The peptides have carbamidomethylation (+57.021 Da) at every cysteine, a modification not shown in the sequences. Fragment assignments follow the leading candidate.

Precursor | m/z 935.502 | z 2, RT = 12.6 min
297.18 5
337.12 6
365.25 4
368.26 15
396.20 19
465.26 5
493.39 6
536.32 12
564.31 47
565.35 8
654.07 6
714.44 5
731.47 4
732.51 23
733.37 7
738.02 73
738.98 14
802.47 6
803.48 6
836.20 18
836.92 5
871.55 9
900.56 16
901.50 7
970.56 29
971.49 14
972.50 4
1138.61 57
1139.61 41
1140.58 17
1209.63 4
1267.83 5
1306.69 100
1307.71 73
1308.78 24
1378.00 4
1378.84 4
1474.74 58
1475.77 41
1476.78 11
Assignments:
mz,ion
731.47,y8
802.47,y9
970.56,y11
1138.61,y13
1209.63,y14
1306.69,y15
654.07,y15^2
1474.74,y17
738.02,y17^2
836.20,y19^2
871.55,y20^2
297.18,b4
396.20,b5
493.39,b6
564.31,b7
732.51,b9
900.56,b11
1267.83,b16
368.26,a5
465.26,a6
536.32,a7
565.35,b7 13C
733.37,b9 13C
901.50,b11 13C
971.49,y11 13C
1307.71,y15 13C
1475.77,y17 13C
Top hit: GAAPVPAPAPAPAAGANTAAAR, 0.99
Elemental formula: C81H132N26O25
Share of listed intensity explained: 82%
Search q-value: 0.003
Source protein: Sfi1 spindle body domain-containing protein (CHLRE_04g215800v5, A0A2K3DTQ9)
Protein positions: 2166-2187
Organism: Chlamydomonas reinhardtii

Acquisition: The sample analysed here came from Chlamydomonas reinhardtii. Tests whether CONSTANS (CrCO) in Chlamydomonas reinhardtii is ubiquitinated and degraded by proteasomes. CrCO–Venus–3xFLAG was immunoprecipitated from the complemented crco-2/CrCO strain after proteasome inhibition with MG132 under low light, and co-precipitated proteins were identified by LC-MS/MS. Sample conditions: material: cells; extract: FLAG co-immunoprecipitate of CrCO–Venus–3xFLAG, in-gel digest. Peptides were produced with trypsin as the protease. Fragmentation was carried out by CID, with LTQ Orbitrap as the instrument. The fragment scans are low resolution (about ±0.5 m/z).